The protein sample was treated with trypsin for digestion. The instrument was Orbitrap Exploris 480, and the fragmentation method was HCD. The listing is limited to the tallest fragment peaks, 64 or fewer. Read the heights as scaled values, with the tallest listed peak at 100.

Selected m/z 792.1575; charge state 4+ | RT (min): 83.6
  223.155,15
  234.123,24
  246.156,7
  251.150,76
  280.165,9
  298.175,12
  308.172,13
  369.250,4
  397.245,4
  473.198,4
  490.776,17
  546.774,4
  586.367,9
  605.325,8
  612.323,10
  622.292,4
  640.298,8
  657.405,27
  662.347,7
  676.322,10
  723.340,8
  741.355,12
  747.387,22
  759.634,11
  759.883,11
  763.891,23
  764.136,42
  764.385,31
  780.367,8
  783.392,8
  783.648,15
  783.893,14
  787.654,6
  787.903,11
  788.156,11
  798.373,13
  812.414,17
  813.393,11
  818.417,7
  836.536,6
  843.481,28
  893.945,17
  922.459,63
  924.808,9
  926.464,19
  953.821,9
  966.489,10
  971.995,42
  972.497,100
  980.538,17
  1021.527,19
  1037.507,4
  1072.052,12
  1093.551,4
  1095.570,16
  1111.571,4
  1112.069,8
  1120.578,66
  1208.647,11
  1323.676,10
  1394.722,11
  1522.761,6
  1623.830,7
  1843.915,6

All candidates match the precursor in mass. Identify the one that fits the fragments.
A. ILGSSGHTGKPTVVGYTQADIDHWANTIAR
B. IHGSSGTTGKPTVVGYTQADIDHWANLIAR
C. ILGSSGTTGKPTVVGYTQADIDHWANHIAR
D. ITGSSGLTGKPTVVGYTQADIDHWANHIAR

Best fit: B
Tally of matched b and y ions: 1 for A, 31 for B, 1 for C and 1 for D.

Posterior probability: 99%
Interpreted peaks: 246.156 (y2); 586.367 (y5); 657.405 (y6); 843.481 (y7); 980.538 (y8); 490.776 (y8^2); 1095.570 (y9); 1208.647 (y10); 1323.676 (y11); 662.347 (y11^2); 1394.722 (y12); 1522.761 (y13); 1623.830 (y14); 812.414 (y14^2); 893.945 (y15^2); 1843.915 (y16); 922.459 (y16^2); 971.995 (y17^2); 1021.527 (y18^2); 1072.052 (y19^2); 1120.578 (y20^2); 747.387 (y20^3); 972.497 (y28^3); 763.891 (y29^4); 251.150 (b2); 308.172 (b3); 640.298 (b7); 741.355 (b8); 798.373 (b9); 926.464 (b10); 612.323 (b13^2); 1093.551 (b22^2); 1111.571 (y20-H2O^2); 1112.069 (y20-NH3^2); 622.292 (b7-H2O); 723.340 (b8-H2O); 780.367 (b9-H2O); 223.155 (a2); 787.654 (precursor-H2O^4); 787.903 (precursor-NH3^4); 280.165 (internal-PTV-H2O); 298.175 (internal-PTV); 397.245 (internal-PTVV); 764.136 (y29^4 iso1); 764.385 (y29^4 iso2); 788.156 (precursor-NH3^4 iso1)